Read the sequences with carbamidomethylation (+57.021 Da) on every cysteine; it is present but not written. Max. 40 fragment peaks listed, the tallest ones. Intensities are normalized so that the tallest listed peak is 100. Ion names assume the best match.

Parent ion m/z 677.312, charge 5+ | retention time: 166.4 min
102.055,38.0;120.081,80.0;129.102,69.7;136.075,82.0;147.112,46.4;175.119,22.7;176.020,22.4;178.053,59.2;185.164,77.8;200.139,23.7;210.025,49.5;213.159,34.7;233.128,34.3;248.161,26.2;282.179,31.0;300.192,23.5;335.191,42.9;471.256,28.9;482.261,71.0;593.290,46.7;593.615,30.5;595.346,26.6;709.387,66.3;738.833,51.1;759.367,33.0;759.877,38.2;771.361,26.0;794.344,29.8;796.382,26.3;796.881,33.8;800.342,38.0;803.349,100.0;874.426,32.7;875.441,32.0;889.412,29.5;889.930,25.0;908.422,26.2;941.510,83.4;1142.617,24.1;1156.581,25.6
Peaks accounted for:
y(1) +K 147.112
y(2) +T 248.161
y(3) +S 335.191
y(4) +F 482.261
y(5) +L 595.346
y(6) +N 709.387
y(12)++ 759.367
y(14)++ +PY 889.412
y(14)+++ 593.290
b(13)++ 738.833
b(14)++ +E 803.349
y(1)-H2O 129.102
b(14)-H2O++ 794.344
imm(E) 102.055
imm(F) 120.081
imm(Y) 136.075
Peptide: KPFGNSLFHM[Oxidation]EDGEPYCEKDYINLFSTK - 90%
Modified residues: oxidation on M10 | Elemental formula: C152H220N36O48S2 | Theoretical neutral mass: 3381.5322 Da | Matched intensity: 50% | Cleavages seen: 9 of 27 | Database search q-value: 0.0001 | Precursor neutral mass: 3381.524 Da | Order not fixed by the main ion series: K1-G13, P15-Y16, C17-I22

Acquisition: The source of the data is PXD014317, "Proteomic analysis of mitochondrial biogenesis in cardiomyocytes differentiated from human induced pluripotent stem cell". Species listed for the study: Homo sapiens and Mus musculus. Sample conditions: material: heart; time: neonatal (postnatal day 1); extract: mitochondria-enriched protein extract. enzyme=trypsin. The peptides were measured on Q Exactive.